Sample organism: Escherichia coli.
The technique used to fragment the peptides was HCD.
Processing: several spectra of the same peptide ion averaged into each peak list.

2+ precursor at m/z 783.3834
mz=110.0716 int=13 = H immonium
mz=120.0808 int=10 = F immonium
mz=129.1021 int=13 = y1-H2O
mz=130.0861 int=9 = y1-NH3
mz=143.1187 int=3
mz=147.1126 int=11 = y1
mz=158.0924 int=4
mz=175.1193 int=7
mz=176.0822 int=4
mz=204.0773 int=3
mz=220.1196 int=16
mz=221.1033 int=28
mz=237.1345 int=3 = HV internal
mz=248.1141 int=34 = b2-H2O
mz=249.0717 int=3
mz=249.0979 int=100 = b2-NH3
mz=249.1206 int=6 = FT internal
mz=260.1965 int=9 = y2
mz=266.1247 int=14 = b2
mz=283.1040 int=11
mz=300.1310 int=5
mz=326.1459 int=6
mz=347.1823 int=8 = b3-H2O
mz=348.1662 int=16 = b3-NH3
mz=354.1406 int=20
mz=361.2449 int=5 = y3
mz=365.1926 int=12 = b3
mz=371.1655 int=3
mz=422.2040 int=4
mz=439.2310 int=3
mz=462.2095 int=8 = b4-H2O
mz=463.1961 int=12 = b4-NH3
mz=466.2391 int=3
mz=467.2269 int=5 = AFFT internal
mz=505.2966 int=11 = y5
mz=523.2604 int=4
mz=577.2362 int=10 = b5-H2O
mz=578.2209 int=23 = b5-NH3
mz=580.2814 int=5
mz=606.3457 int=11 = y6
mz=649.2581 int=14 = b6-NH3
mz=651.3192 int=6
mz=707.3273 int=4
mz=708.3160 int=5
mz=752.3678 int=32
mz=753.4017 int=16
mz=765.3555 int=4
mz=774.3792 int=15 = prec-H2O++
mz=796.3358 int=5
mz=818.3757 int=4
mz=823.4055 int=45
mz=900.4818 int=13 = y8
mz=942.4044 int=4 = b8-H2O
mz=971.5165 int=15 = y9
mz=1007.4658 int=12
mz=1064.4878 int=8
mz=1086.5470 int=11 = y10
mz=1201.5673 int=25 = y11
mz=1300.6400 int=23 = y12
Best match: QHVDDAFFTGSTLK [near certain]
Source protein: Probable malonic semialdehyde reductase RutE (rutE, P75894)
Position in protein: 152-165